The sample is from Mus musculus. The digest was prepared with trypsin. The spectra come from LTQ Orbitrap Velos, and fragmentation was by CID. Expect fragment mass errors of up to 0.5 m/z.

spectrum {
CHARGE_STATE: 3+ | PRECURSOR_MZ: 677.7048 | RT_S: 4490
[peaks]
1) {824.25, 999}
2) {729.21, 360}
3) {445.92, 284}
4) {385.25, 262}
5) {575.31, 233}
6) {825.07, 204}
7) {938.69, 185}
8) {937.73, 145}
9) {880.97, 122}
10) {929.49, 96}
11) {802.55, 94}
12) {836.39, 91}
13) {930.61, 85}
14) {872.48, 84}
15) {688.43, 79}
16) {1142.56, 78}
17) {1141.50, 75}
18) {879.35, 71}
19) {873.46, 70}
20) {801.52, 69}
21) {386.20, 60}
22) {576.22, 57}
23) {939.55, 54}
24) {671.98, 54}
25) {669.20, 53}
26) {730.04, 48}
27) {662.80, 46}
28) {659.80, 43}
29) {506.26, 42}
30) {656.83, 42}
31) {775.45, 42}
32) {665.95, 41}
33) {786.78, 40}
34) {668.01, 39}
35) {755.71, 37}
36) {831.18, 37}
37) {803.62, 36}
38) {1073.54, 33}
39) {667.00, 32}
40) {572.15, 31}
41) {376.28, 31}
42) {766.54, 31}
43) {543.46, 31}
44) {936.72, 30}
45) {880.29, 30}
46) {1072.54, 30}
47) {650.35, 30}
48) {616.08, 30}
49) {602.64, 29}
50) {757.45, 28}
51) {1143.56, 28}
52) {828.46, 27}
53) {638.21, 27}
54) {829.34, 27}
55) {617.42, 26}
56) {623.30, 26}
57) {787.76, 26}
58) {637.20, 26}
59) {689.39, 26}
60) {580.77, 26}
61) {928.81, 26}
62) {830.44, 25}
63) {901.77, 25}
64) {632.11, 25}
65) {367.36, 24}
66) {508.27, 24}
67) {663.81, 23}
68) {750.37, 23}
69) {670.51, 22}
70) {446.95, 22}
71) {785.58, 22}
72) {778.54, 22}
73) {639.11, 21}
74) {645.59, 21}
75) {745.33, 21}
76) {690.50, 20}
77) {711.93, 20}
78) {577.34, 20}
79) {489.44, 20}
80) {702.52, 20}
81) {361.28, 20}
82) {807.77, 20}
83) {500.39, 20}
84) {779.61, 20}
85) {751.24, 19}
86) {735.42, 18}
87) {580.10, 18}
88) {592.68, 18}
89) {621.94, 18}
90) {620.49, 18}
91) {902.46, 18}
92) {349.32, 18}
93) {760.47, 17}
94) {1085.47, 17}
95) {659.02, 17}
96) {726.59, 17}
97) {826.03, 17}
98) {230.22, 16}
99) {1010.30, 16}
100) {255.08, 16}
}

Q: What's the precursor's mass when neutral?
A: The neutral mass is 2030.093 Da, from (m/z − 1.00728) × 3.

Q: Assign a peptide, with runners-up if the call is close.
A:
1. (+229.16)-MVDLLAGPDAYRDLPR | 99%

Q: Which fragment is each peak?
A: 385.25 (y3); 386.20 (y3 13C); 445.92 (y7(2+)); 575.31 (b3); 576.22 (b3 13C); 688.43 (b4); 689.39 (b4 13C); 729.21 (y13(2+)); 824.25 (b13(2+)); 836.39 (y15(2+)); 872.48 (b6); 929.49 (b7)

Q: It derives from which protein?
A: Mitochondrial tRNA methylthiotransferase CDK5RAP1 (Cdk5rap1, Q8BTW8), residues 197 to 212.

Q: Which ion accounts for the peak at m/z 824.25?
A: The ion b13(2+) gives the peak at m/z 824.25; it corresponds to the first 13 residues (MVDLLAGPDAYRD), charge 2+.